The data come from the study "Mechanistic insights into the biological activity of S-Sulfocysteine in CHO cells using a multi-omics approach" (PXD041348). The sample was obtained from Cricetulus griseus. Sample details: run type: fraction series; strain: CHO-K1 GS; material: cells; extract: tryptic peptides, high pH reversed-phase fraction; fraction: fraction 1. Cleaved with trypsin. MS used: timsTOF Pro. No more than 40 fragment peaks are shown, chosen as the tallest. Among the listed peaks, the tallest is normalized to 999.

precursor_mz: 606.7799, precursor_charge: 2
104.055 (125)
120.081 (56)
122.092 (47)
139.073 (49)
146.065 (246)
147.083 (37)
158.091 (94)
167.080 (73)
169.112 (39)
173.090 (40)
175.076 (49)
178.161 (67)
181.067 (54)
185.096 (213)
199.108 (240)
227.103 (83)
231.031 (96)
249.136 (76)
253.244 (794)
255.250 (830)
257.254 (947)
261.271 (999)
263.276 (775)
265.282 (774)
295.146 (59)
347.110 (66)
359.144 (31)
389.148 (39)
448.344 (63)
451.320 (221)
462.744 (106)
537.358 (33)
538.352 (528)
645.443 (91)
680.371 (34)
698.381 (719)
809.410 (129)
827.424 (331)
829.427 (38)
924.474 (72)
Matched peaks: y(1) +K(+304.21) at 451.320, y(2) +S at 538.352, y(3) +C(+57.02) at 698.381, y(4) +E at 827.424, y(5) +P at 924.474, y(5)++ at 462.744, y(3)-H2O at 680.371, y(4)-H2O at 809.410, a(1) at 146.065, M immonium at 104.055
Sequence: (+42.01)-MDPEC(+57.02)SK(+304.21)
Probability: 99%
Monoisotopic mass: 1211.5487 Da
Precursor error: -2.8 ppm
Backbone bonds with an ion: 5 of 6
Precursor neutral mass: 1211.545 Da
Order not shown by the fragments: M1-D2